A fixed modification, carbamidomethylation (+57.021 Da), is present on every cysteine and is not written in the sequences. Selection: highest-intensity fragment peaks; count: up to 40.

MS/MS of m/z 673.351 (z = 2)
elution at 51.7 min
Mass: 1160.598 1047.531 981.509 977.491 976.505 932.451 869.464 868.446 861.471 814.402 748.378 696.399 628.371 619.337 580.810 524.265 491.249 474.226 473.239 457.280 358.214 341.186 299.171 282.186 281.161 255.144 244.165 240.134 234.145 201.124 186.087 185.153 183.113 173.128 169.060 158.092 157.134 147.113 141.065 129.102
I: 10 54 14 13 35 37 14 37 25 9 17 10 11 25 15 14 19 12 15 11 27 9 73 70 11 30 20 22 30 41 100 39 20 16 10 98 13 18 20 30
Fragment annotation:
147.113	y1
234.145	y2
491.249	y4
619.337	y5
748.378	y6
861.471	y7
976.505	y8
1047.531	y9
524.265	y9 2+
1160.598	y10
580.810	y10 2+
186.087	b2
299.171	b3
129.102	y1-H2O
473.239	y4-H2O
474.226	y4-NH3
169.060	b2-NH3
281.161	b3-H2O
158.092	a2
Proposed sequence: NALADLEKQESK
Reliability: 0.99
Intensity explained: 56%
Cleavages seen: 9 of 11
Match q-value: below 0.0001
Protein match: Septation ring formation regulator EzrA (ezrA, Q97RK0)
Precursor neutral mass: 1344.687 Da
Residues whose order the peaks leave open: N1-A2, Q9-E10

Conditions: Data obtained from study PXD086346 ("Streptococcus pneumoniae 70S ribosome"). The specimen is from Streptococcus pneumoniae TIGR4. Experimental condition: strain: TIGR4; material: purified 70S ribosome; extract: in-gel trypsin digest, three gel slices. Protein cleavage by trypsin. Acquisition instrument: Q Exactive HF.